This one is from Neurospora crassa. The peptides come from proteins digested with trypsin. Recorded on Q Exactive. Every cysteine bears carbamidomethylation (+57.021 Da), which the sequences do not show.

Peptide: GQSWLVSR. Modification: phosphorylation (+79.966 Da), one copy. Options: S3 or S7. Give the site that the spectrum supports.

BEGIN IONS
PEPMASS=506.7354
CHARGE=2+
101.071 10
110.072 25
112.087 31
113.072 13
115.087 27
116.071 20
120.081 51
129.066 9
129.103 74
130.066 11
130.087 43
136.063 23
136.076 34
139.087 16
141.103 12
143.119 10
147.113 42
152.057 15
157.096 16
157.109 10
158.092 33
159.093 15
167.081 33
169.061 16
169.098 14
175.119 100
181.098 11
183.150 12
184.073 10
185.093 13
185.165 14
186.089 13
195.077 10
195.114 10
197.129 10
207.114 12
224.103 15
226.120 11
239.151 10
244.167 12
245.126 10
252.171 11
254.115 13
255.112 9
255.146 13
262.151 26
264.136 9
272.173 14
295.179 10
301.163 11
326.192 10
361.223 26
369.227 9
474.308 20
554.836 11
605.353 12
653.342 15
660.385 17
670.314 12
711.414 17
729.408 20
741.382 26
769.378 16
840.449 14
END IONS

With the modification on S3 there is a fit to y2 at 262.151, y3 at 361.223 and y4 at 474.308; with it on S7 there is not. The answer is S3, corresponding to GQS(+79.97)WLVSR.

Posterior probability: 99%
Marked peaks: 175.119 y1; 262.151 y2; 361.223 y3; 474.308 y4; 660.385 y5; 186.089 b2; 157.109 y1-H2O; 245.126 y2-NH3; 729.408 y6-H3PO4; 169.061 b2-NH3; 255.112 b3-H3PO4; 653.342 b6-H3PO4; 158.092 a2; 101.071 imm(Q); 112.087 imm(R-NH3); 159.093 imm(W)